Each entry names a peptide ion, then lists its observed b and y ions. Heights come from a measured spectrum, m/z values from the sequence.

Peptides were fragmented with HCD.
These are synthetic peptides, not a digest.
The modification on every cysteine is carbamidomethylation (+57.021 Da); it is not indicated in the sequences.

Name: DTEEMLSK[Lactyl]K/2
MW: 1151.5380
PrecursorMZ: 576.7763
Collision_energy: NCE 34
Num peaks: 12
147.113 316 y1
217.082 353 b2
346.124 126 b3
347.229 468 y2
434.261 999 y3
475.167 172 b4
519.263 72 y8²⁺
547.345 642 y4
606.208 31 b5
678.385 698 y5
807.428 531 y6
936.471 486 y7

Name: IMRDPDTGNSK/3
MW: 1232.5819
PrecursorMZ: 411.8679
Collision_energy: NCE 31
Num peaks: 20
147.113 374 y1
201.120 34 b3²⁺
234.145 203 y2
245.132 44 b2
253.632 6 y5²⁺
258.634 119 b4²⁺
311.146 10 y6²⁺
348.188 143 y3
359.672 122 y7²⁺
364.673 87 b6²⁺
405.209 330 y4
495.236 329 y9²⁺
500.729 7 b9²⁺
506.257 360 y5
516.260 224 b4
560.756 999 y10²⁺
621.284 112 y6
718.337 113 y7
728.340 52 b6
833.364 16 y8

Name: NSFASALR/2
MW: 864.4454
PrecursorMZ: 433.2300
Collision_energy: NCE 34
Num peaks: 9
175.119 506 y1
202.082 181 b2
288.203 79 y2
349.151 94 b3
359.240 104 y3
446.272 559 y4
517.309 999 y5
664.378 606 y6
751.410 110 y7

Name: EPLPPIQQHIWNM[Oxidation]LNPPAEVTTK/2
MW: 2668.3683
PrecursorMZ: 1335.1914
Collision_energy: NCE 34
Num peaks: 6
147.113 76 y1
227.103 88 b2
349.208 189 y3
448.277 117 y4
745.409 149 y7
842.462 999 y8

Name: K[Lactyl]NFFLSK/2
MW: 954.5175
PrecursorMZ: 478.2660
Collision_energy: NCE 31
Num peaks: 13
147.113 557 y1
234.145 999 y2
305.155 16 b4²⁺
315.166 504 b2
347.229 331 y3
405.213 16 b6²⁺
462.235 428 b3
494.297 352 y4
609.303 163 b4
641.366 568 y5
722.387 86 b5
755.409 410 y6
809.419 4 b6

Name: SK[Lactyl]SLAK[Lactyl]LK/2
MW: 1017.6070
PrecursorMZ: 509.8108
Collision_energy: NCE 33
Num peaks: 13
147.113 99 y1
260.197 133 y2
288.155 288 b2
375.187 130 b3
460.313 143 y3
466.295 52 y7²⁺
488.271 10 b4
531.350 222 y4
559.309 10 b5
644.434 182 y5
731.466 999 y6
759.425 4 b6
931.582 14 y7

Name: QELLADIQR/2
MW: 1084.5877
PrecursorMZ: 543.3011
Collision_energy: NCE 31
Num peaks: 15
175.119 229 y1
258.108 216 b2
266.148 2 y4²⁺
301.666 10 y5²⁺
303.178 91 y2
358.208 11 y6²⁺
371.193 171 b3
416.262 319 y3
479.272 11 y8²⁺
531.289 347 y4
602.326 999 y5
715.410 591 y6
783.425 19 b7
828.494 562 y7
957.536 57 y8

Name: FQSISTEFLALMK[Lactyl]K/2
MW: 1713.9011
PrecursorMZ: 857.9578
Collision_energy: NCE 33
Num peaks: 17
147.113 183 y1
276.134 999 b2
347.229 584 y2
363.166 528 b3
478.269 636 y3
526.296 24 y8²⁺
563.282 28 b5
591.353 436 y4
662.391 423 y5
775.475 238 y6
922.543 289 y7
1051.586 168 y8
1152.633 260 y9
1237.646 33 b11
1239.665 784 y10
1352.749 212 y11
1439.781 631 y12

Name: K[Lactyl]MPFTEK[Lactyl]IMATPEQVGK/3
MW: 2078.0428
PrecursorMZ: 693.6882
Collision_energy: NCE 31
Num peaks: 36
147.113 75 y1
152.105 6 y3²⁺
204.134 221 y2
215.112 4 b3²⁺
216.134 9 y4²⁺
303.203 137 y3
329.182 202 y6²⁺
332.164 268 b2
339.170 5 b5²⁺
379.706 69 y7²⁺
429.217 45 b3
431.261 140 y4
480.745 12 y9²⁺
503.749 182 b7²⁺
560.291 145 b8²⁺
560.304 145 y5
576.285 112 b4
625.812 26 b9²⁺
657.357 999 y6
661.330 37 b10²⁺
677.333 123 b5
752.390 7 y13²⁺
758.404 503 y7
806.375 181 b6
824.902 7 b13²⁺
825.924 5 y14²⁺
829.441 454 y8
874.450 20 y15²⁺
938.465 14 b15²⁺
960.482 562 y9
1006.491 352 b7
1073.566 228 y10
1119.575 120 b8
1250.616 6 b9
1273.682 36 y11
1321.653 5 b10

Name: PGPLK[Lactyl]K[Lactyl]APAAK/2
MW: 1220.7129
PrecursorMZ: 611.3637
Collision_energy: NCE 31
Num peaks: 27
147.113 543 y1
155.081 321 b2
218.150 258 y2
252.134 93 b3
289.187 69 y3
365.218 123 b4
383.229 117 b6²⁺
386.240 597 y4
418.747 125 b7²⁺
429.258 26 y7²⁺
457.277 383 y5
467.274 18 b8²⁺
485.800 6 y8²⁺
534.327 999 y9²⁺
538.311 12 b10²⁺
562.837 203 y10²⁺
565.334 243 b5
657.393 343 y6
765.451 152 b6
836.488 420 b7
857.509 322 y7
933.540 38 b8
970.593 81 y8
1004.578 120 b9
1067.646 108 y9
1075.615 72 b10
1124.667 198 y10

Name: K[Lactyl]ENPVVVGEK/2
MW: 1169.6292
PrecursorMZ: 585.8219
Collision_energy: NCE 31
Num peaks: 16
147.113 723 y1
276.155 294 y2
320.669 6 b5²⁺
330.166 768 b2
333.177 510 y3
364.221 7 y7²⁺
370.203 19 b6²⁺
432.245 492 y4
444.209 546 b3
531.314 204 y5
640.330 80 b5
727.435 803 y7
739.398 88 b6
838.467 26 b7
841.478 999 y8
970.520 173 y9

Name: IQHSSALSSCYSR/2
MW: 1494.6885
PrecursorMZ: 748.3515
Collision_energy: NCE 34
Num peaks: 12
175.119 74 y1
242.150 128 b2
379.209 287 b3
466.241 53 b4
627.780 594 y11²⁺
672.277 99 y5
759.309 345 y6
872.393 173 y7
943.430 192 y8
1030.462 523 y9
1117.494 999 y10
1254.553 515 y11